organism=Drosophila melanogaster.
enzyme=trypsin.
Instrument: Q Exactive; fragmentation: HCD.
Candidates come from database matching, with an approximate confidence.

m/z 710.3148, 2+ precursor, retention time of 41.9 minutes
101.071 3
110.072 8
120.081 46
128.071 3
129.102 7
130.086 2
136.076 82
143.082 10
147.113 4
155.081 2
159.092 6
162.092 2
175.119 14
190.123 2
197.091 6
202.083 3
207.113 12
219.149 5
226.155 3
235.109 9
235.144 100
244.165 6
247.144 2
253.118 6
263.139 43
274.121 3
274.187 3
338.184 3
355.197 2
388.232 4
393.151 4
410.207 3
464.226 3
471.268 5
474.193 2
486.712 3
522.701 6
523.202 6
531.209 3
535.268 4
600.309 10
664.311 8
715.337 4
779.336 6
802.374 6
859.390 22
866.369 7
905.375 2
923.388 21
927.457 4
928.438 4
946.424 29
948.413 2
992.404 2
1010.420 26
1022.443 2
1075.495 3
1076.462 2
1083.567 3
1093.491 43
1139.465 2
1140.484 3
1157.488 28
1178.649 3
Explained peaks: immonium F at 120.081, immonium Y at 136.076, y1 at 175.119, internal FS-CO at 207.113, internal VF-CO at 219.149, internal FS at 235.109, a2 at 235.144, internal VF at 247.144, b2 at 263.139, y2 at 274.187, y3 at 388.232, b3 at 410.207, y4-CH4SO at 471.268, y4 at 535.268, y5-CH4SO at 600.309, y5 at 664.311, y6-CH4SO at 715.337, y6 at 779.336, y7-CH4SO at 802.374, y8-CH4SO at 859.390, y7 at 866.369, y8-H2O at 905.375, y8 at 923.388, y9-CH4SO at 946.424, y9-H2O at 992.404, y9 at 1010.420, y10-CH4SO at 1093.491, y10 at 1157.488
Candidate: YVFSGSDEM(+15.99)NVR - 99%
Modified residues: oxidation on M9
Chemical formula: C60H90N16O22S
Error: +1.0 ppm
Share of listed intensity explained: 80%
Cleavages seen: 10 of 11
Observed mass: 1418.615 Da